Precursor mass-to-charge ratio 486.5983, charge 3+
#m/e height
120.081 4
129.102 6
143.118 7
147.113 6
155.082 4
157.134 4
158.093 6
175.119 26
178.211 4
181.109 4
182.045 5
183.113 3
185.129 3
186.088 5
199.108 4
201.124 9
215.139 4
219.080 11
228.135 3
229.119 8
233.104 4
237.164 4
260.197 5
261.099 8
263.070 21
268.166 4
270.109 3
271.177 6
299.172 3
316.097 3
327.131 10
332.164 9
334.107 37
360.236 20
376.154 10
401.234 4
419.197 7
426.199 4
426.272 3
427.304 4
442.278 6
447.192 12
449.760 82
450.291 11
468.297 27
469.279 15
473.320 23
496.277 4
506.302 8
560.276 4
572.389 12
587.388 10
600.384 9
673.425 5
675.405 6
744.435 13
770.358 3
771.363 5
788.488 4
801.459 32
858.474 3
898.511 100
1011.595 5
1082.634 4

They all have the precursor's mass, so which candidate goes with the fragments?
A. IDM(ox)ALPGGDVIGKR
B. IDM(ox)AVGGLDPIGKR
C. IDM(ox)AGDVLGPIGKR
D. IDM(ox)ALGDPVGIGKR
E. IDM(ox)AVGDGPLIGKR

A, IDM(ox)ALPGGDVIGKR.

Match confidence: almost certain, 99%
Ions assigned:
int. PG	155.082
int. AL-CO	157.134
y1-NH3	158.093
y1	175.119
int. AL	185.129
a2	201.124
int. M(ox)A	219.080
b2	229.119
y4²⁺	237.164
int. DM(ox)	263.070
int. LPG	268.166
int. PGGD	327.131
int. M(ox)AL	332.164
int. DM(ox)A	334.107
y3	360.236
b3	376.154
y8²⁺	401.234
a4	419.197
int. PGGDV	426.199
b4	447.192
y9²⁺	449.760
y4	473.320
b5-CH4SO	496.277
y10²⁺	506.302
b5	560.276
y5	572.389
y7	744.435
y8	801.459
y9	898.511
y10	1011.595
y11	1082.634